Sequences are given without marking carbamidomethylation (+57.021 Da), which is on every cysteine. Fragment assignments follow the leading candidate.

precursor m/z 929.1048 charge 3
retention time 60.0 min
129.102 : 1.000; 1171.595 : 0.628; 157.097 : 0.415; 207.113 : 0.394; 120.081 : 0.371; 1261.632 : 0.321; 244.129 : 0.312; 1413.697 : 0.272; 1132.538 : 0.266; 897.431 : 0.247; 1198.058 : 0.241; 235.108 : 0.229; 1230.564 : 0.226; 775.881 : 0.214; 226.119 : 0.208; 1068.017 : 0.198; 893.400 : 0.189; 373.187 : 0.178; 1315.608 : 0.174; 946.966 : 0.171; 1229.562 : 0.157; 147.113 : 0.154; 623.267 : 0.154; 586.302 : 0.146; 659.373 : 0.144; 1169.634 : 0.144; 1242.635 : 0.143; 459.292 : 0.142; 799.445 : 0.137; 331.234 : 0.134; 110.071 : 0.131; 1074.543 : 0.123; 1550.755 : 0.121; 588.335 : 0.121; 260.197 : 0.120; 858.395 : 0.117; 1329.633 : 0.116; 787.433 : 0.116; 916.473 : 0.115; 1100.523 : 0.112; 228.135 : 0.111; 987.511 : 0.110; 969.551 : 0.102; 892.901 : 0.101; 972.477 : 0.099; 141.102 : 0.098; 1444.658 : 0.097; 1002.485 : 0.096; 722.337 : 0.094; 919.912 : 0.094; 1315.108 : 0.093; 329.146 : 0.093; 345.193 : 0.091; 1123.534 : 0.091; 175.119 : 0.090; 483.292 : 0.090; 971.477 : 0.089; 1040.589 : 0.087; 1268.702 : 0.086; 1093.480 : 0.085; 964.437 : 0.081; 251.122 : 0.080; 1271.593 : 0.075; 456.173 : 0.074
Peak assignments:
147.113 → y1 +K
260.197 → y2 +L
331.234 → y3 +A
459.292 → y4 +Q
588.335 → y5 +E
659.373 → y6 +A
787.433 → y7 +Q
916.473 → y8 +E
987.511 → y9 +A
1074.543 → y10 +S
1171.595 → y11 +P
586.302 → y11^2
1242.635 → y12 +A
1413.697 → y14 +GN
1550.755 → y15 +H
775.881 → y15^2
897.431 → y17^2 +GW
946.966 → y18^2 +V
1068.017 → y20^2 +NQ
1132.538 → y21^2 +E
1198.058 → y22^2 +M
1271.593 → y23^2 +F
1315.108 → y24^2 +S
157.097 → b2 +GV
244.129 → b3 +S
1002.485 → y19-NH3^2
1123.534 → y21-H2O^2
226.119 → b3-H2O
373.187 → b4-H2O
129.102 → a2
207.113 → internal-SF-CO
228.135 → internal-QV
235.108 → internal-SF
329.146 → internal-AEQ
110.071 → Imm-H
120.081 → Imm-F
1315.608 → y24^2 13C
Best candidate: GVSFMENQVGWHGNAPSAEQAEQALK
ID confidence: 99%
Competing matches: n/a
Modified residues: none
Theoretical neutral mass: 2784.2926 Da
Mass error: -0.0 ppm
Cleavages seen: 21 of 25
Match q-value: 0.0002

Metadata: Enzyme used for proteolysis: trypsin. Fragmentation was carried out by HCD, with Orbitrap Exploris 480 as the instrument.